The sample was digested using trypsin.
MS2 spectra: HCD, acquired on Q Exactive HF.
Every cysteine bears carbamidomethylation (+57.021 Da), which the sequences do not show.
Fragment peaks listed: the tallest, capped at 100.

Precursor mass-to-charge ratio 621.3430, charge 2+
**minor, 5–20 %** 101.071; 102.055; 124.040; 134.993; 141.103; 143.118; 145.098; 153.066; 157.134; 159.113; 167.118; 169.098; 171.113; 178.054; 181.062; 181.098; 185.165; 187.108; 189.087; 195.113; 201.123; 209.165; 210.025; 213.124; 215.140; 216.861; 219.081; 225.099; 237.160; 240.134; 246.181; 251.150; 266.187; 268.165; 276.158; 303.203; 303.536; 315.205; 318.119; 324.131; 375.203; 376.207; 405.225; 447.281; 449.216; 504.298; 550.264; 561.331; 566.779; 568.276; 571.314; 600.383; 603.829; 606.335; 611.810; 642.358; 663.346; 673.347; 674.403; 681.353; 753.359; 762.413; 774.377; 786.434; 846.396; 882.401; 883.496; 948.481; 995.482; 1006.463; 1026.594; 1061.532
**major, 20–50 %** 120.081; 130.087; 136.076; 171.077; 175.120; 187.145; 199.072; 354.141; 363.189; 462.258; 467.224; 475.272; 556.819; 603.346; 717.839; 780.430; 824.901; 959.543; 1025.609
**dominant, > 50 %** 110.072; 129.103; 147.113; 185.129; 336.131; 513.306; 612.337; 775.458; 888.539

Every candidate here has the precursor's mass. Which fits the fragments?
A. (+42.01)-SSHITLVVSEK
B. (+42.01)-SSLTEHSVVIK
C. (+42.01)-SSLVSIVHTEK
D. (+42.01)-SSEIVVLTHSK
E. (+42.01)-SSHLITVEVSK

(+42.01)-SSHITLVVSEK, listed as A. Per candidate, the matched b and y ions number 16 for A, 4 for B, 5 for C, 4 for D and 12 for E.

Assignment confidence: 0.90
Ions assigned: 102.055 -> a1, 110.072 -> immonium H, 129.103 -> y1-H2O, 130.087 -> y1-NH3, 147.113 -> y1, 159.113 -> VS-CO internal, 169.098 -> VS-H2O internal, 187.108 -> VS internal, 187.145 -> IT-CO internal, 189.087 -> a2, 199.072 -> b2-H2O, 215.140 -> IT internal, 225.099 -> SH internal, 251.150 -> HI internal, 276.158 -> y2, 336.131 -> b3-H2O, 354.141 -> b3, 363.189 -> y3, 449.216 -> b4-H2O, 462.258 -> y4, 467.224 -> b4, 504.298 -> y9-H2O(2+), 513.306 -> y9(2+), 550.264 -> b5-H2O, 556.819 -> y10(2+), 561.331 -> y5, 568.276 -> b5, 612.337 -> precursor-H2O(2+), 663.346 -> b6-H2O, 674.403 -> y6, 681.353 -> b6, 762.413 -> b7-H2O, 775.458 -> y7, 780.430 -> b7, 888.539 -> y8, 1025.609 -> y9